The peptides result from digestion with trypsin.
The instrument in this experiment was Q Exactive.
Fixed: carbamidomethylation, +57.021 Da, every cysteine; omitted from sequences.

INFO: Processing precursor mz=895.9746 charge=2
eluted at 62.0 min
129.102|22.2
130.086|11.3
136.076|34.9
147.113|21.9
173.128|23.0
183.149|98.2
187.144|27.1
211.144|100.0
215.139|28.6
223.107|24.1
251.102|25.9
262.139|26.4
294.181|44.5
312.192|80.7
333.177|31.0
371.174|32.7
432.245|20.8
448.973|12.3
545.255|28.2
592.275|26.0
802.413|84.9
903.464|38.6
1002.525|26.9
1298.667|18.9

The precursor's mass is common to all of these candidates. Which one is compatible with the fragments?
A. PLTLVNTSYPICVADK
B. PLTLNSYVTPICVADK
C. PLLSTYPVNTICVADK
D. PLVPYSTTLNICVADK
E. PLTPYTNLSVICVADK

B: PLTLNSYVTPICVADK. Count of matched b and y ions: 8 for A, 10 for B, 6 for C, 6 for D and 7 for E.

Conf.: 0.99
Fragment assignments:
m/z 129.102: y1-H2O
m/z 130.086: y1-NH3
m/z 136.076: imm(Y)
m/z 147.113: y1
m/z 183.149: a2
m/z 187.144: int(LT-CO)
m/z 211.144: b2
m/z 215.139: int(LT)
m/z 223.107: int(SY-CO)
m/z 251.102: int(SY)
m/z 262.139: y2
m/z 294.181: b3-H2O
m/z 312.192: b3
m/z 333.177: y3
m/z 371.174: int(PIC)
m/z 432.245: y4
m/z 592.275: y5
m/z 802.413: y7
m/z 903.464: y8
m/z 1002.525: y9